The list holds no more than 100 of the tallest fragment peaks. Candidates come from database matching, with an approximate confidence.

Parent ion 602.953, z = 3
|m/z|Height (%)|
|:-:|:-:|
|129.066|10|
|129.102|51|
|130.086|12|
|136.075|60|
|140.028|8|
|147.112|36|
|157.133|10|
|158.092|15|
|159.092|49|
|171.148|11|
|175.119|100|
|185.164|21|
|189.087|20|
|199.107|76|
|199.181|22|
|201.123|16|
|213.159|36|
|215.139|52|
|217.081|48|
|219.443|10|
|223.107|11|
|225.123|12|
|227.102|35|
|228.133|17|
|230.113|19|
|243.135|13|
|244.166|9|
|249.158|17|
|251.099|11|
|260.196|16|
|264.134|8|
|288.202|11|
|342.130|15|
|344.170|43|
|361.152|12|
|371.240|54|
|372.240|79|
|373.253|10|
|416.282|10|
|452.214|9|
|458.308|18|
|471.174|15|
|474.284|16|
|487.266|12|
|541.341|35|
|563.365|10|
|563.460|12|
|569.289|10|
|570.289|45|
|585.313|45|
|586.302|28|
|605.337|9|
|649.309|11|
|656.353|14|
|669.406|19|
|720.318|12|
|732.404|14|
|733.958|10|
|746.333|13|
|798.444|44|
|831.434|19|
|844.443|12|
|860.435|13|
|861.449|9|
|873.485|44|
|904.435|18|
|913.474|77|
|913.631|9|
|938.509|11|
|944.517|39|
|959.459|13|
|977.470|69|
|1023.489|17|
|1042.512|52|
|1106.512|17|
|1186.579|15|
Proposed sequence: SEIYQYYGFSHTVGR (confidence 90%)
PTMs: none
Formula: C83H115N21O25
Share of listed intensity explained: 16%
Bonds covered: 6 of 14
Protein: Transient receptor potential cation channel subfamily V member 4 (Trpv4, Q9EPK8)
Position in protein: 802-816
Organism: Mus musculus
Measured neutral mass: 1805.837 Da
Stretches of unproven order: S1-E2, I3-Q5, G8-F9, S10-G14
Peaks accounted for: 175.119 y1, 656.353 y6, 860.435 y8, 1023.489 y9, 1186.579 y10, 217.081 b2, 158.092 y1-NH3, 649.309 y11-NH3^2, 189.087 a2, 136.075 Imm-Y

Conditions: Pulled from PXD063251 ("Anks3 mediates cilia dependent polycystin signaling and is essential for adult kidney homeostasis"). Taxonomy: Mus musculus. Conditions of this sample: strain: Pkd1 flox/flox; Pax8rtTA; TetOCre; material: primary kidney cell culture; extract: anti-Anks3 immunoprecipitate, 75 kDa gel band. The proteins underwent trypsin digestion. The measurements were made on Q Exactive Plus.